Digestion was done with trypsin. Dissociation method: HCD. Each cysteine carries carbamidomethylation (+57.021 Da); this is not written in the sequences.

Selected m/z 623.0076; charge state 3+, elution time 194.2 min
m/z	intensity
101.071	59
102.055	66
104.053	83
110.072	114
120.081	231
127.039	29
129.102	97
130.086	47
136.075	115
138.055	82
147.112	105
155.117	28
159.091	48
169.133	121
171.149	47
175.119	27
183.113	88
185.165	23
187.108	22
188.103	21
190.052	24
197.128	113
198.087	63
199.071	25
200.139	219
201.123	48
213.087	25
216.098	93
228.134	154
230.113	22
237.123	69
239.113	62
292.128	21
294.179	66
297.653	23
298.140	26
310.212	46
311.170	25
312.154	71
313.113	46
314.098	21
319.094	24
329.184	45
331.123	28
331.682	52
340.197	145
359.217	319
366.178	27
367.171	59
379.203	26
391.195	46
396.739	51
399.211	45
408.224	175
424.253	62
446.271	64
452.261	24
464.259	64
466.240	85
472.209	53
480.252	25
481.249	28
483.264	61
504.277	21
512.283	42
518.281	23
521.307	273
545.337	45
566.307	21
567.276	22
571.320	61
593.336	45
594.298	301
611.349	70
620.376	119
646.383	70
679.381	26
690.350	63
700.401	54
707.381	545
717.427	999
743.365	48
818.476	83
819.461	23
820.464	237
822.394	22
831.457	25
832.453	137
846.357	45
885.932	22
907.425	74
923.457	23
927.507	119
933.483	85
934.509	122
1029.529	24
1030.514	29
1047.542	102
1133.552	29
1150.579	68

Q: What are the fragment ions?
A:
- 147.112: y1 +K
- 294.179: y2 +F
- 408.224: y3 +N
- 521.307: y4 +I
- 620.376: y5 +V
- 717.427: y6 +P
- 359.217: y6++
- 832.453: y7 +D
- 1047.542: y9 +NT
- 228.134: b2 +NL
- 329.184: b3 +T
- 466.240: b4 +H
- 594.298: b5 +Q
- 297.653: b5++
- 707.381: b6 +I
- 820.464: b7 +I
- 934.509: b8 +N
- 518.281: b9++ +T
- 1150.579: b10 +D
- 129.102: y1-H2O
- 130.086: y1-NH3
- 391.195: y3-NH3
- 504.277: y4-NH3
- 700.401: y6-NH3
- 1029.529: y9-H2O
- 1030.514: y9-NH3
- 311.170: b3-H2O
- 312.154: b3-NH3
- 690.350: b6-NH3
- 1133.552: b10-NH3
- 567.276: b10-NH3++
- 200.139: a2
- 566.307: a5
- 169.133: PV-CO internal
- 188.103: NT-CO internal
- 197.128: PV internal
- 198.087: NT-H2O internal
- 213.087: DP internal
- 216.098: NT internal
- 239.113: TH internal
- 310.212: PVI internal
- 313.113: NTD-H2O internal
- 331.123: NTD internal
- 367.171: THQ internal
- 424.253: PVIN internal
- 480.252: LTHQ internal
- 571.320: PVINF internal
- 101.071: Q immonium
- 110.072: H immonium
- 120.081: F immonium

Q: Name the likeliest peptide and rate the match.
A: NLTHQIINTDPVINFK, probability 0.99
Probably co-isolated: QPAVEEPAEVTATVLASR/3 at m/z 623.33, with y1 175.119, y4 446.271, y5 545.337, y6 646.383, y8 818.476, b8 822.394